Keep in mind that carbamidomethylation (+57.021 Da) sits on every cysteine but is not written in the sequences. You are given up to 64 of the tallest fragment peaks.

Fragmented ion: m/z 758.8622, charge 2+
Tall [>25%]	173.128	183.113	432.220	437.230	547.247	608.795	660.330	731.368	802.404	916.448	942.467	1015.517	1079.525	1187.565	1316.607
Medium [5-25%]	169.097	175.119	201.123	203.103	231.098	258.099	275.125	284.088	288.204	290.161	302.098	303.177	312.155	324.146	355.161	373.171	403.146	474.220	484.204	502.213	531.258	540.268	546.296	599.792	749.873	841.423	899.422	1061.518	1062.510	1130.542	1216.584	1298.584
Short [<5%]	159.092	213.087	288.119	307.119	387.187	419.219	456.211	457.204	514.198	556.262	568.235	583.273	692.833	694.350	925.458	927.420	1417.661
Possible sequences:
1. VTEGDVNAAIDEGAR - 90%
Monoisotopic mass: 1515.7165 Da | Share of listed intensity explained: 65% | Bond coverage: 13 of 14 | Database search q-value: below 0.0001 | Order not fixed by the main ion series: G13-A14
Matched peaks:
916.448	y_9
731.368	y_7
1187.565	y_12
802.404	y_8
1015.517	y_10
1316.607	y_13
547.247	y_5
183.113	b_2-H2O
660.330	y_6
432.220	y_4
173.128	a_2
201.123	b_2
1130.542	y_11
502.213	b_5
303.177	y_3
403.146	internal TEGD
175.119	y_1
899.422	y_9-NH3
484.204	b_5-H2O
231.098	internal TE
312.155	b_3-H2O
302.098	internal EGD
284.088	internal EGD-H2O
203.103	internal TE-CO
474.220	a_5
288.119	internal TEG
583.273	b_6-H2O
1417.661	y_14
213.087	internal TE-H2O
387.187	b_4

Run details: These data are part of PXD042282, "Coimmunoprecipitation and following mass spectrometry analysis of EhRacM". Organism of origin: Entamoeba histolytica HM-1:IMSS. Recorded for this sample: strain: HM-1:IMSS; material: trophozoites; genotype: empty vector (pEhEx-HA mock); treatment: DSP crosslinking; medium: BIS medium; extract: anti-HA co-immunoprecipitation eluate. The protein sample was treated with trypsin for digestion. Analysis was carried out on Orbitrap Fusion Lumos.